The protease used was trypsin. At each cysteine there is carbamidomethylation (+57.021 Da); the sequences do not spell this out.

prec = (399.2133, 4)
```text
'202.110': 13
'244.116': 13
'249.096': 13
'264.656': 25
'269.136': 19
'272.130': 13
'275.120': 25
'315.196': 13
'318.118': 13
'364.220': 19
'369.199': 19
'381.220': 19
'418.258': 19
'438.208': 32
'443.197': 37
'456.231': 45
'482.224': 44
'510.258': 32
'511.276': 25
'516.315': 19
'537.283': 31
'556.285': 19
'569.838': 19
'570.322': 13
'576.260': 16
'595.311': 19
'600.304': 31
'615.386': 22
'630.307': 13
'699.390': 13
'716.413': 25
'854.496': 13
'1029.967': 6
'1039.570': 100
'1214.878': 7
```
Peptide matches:
1. RDPSVGEHTVEVLR, confident, 99%
Elemental formula: C67H112N22O23
Share of listed intensity explained: 50%
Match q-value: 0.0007
Neutral mass: 1592.824 Da
Order not fixed by the main ion series: R1-D2, G6-H8, E11-R14
Identified fragments:
mz,ion
269.14,b5-18^2+
272.13,b2
369.20,b3
418.26,y7-18^2+
438.21,b4-18
456.23,b4
511.28,y9-18^2+
516.32,y4
537.28,b5-18
569.84,y10^2+
615.39,y5
699.39,y6-17
716.41,y6
1039.57,y9